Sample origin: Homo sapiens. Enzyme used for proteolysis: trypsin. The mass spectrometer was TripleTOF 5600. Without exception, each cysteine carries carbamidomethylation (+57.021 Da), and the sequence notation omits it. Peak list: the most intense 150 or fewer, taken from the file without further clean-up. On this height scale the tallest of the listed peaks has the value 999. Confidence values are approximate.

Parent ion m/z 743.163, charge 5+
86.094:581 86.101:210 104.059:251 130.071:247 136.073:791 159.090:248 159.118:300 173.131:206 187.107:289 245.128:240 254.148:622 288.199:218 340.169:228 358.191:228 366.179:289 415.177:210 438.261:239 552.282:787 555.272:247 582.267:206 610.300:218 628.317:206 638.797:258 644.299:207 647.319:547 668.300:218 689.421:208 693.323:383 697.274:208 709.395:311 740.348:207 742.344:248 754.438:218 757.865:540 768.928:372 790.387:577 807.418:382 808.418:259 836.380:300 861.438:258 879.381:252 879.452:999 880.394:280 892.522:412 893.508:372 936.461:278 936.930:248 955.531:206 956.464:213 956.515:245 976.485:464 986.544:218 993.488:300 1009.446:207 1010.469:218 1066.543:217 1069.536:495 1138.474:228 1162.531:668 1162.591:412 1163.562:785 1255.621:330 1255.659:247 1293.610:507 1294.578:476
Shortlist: {"SVDLHPTEPWMLASLYNGSVCVWNHETQTLVK": 0.90}
Modified residues: only the fixed ones
Chemical formula: C166H251N43O50S2
Monoisotopic mass: 3710.7861 Da
Protein's organism: Homo sapiens
Observed mass: 3710.779 Da
Ions assigned:
ion	m/z
y6+	689.421
y8+ +HE	955.531
y10+ +WN	1255.659
y10++	628.317
y12++ +CV	757.865
y13++ +V	807.418
y15++ +GS	879.452
y16++ +N	936.461
b2+ +SV	187.107
b5+ +DLH	552.282
b9+	976.485
b10+ +W	1162.531
b11+ +M	1293.610
int. DLH	366.179
imm. L/I	86.094
imm. Y	136.073
imm. W	159.090